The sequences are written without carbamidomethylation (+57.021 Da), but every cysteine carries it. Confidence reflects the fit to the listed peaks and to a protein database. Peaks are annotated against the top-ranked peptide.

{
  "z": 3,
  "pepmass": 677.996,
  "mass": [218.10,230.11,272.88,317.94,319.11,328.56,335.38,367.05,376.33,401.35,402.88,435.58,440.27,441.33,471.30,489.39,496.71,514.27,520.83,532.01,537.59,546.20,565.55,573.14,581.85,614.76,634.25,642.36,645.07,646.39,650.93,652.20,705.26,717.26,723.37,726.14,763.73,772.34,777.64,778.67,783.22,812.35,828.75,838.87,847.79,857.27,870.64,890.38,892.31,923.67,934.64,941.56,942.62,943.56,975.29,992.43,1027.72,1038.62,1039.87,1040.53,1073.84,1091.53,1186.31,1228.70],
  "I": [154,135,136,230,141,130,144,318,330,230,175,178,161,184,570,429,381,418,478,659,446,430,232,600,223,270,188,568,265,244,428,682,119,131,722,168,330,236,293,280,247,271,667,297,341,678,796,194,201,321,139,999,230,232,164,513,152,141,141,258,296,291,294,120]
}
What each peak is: 218.10 [y2] | 376.33 [y4] | 471.30 [y9^2+] | 489.39 [y5] | 496.71 [b8^2+] | 520.83 [y10^2+] | 546.20 [b9^2+] | 581.85 [b10^2+] | 646.39 [b11-H2O^2+] | 652.20 [y6] | 717.26 [y13^2+] | 723.37 [y7] | 772.34 [b13^2+] | 812.35 [b7-NH3] | 828.75 [b14^2+] | 857.27 [b15^2+] | 870.64 [y8] | 934.64 [b17-H2O^2+] | 941.56 [y9] | 942.62 [y9 isotope] | 943.56 [b17^2+ or y17-H2O^2+] | 992.43 [b8] | 1040.53 [y10] | 1091.53 [b9]
Call: QIKDNDDYVAM(+15.99)AYIGTAK (99%)
Modifications: oxidation on M11
Elemental formula: C88H138N22O31S
Intensity explained: 49%
Bond coverage: 10 of 17

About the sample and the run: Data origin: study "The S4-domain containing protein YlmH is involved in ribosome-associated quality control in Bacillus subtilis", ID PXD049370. The origin of the sample is Bacillus subtilis subsp. subtilis str. 168. The sample: strain: 168; material: cells; medium: LB; extract: anti-FLAG affinity pull-down, in-gel tryptic digest. Digestion: trypsin. Data acquired on Q Exactive Plus. Fragment m/z values are accurate only to about 0.5.